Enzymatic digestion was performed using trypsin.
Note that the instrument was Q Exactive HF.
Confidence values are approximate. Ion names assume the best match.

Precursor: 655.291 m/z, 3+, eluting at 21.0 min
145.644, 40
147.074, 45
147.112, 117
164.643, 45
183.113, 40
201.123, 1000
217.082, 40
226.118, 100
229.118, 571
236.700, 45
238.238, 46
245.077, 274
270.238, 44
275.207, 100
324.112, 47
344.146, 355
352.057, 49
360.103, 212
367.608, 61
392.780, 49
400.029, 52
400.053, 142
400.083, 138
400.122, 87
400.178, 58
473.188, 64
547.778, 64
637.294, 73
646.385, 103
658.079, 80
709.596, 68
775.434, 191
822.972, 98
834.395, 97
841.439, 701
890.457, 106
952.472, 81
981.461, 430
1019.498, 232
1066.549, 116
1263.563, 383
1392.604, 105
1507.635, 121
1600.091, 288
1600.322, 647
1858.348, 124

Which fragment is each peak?
147.11 is y1 | 201.12 is a2 | 217.08 is internal ED-CO | 229.12 is b2 | 245.08 is internal ED | 275.21 is y2 | 344.15 is b3 | 360.10 is internal DED | 473.19 is internal EDLD | 646.39 is y5 | 775.43 is y6 | 890.46 is y7 | 1019.50 is y8 | 1263.56 is y10 | 1392.60 is y11 | 1507.64 is y12

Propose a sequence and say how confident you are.
VEDLDEDEEDENKEKK
Confidence: 0.99

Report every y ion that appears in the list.
y1, y2, y5, y6, y7, y8, y10, y11 and y12.

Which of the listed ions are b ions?
b2 and b3.

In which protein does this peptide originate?
Putative heat shock protein (A0A3Q0KHG3), residues 246 to 261.